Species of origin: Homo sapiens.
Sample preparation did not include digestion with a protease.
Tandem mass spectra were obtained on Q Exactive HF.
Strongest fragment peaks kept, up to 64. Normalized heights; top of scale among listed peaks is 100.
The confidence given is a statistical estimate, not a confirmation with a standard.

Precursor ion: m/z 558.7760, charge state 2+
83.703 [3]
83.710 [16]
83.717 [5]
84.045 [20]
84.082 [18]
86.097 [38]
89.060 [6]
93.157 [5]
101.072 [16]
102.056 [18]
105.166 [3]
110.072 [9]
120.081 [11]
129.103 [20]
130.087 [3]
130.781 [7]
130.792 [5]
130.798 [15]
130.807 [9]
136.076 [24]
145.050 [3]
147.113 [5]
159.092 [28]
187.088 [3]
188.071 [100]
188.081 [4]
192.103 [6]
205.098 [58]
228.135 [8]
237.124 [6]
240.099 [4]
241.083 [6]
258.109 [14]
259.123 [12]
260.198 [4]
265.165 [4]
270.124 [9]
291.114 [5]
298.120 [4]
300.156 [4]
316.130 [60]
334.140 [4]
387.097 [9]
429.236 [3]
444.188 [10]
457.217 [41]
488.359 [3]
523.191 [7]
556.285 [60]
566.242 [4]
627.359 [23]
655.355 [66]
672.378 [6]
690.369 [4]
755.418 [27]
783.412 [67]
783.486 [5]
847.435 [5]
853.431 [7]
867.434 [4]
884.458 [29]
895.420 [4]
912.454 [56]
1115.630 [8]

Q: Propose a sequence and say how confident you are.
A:
1. RGQDVVQEW - very high, 99%

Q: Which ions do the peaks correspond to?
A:
205.098  y1 +W
334.140  y2 +E
457.217  b4
556.285  b5 +V
655.355  b6 +V
783.412  b7 +Q
912.454  b8 +E
187.088  y1-H2O
316.130  y2-H2O
444.188  y3-H2O
895.420  b8-NH3
627.359  a6
755.418  a7
884.458  a8
228.135  int. VQ
240.099  int. QE-H2O
258.109  int. QE
84.045  E-H2O immonium
101.072  Q immonium
102.056  E immonium
159.092  W immonium

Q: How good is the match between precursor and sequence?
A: Theory gives m/z 558.7753; the error is then +1.3 ppm.

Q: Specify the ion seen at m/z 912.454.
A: The m/z 912.454 peak is b8, meaning the first 8 residues (RGQDVVQE), charge 1+.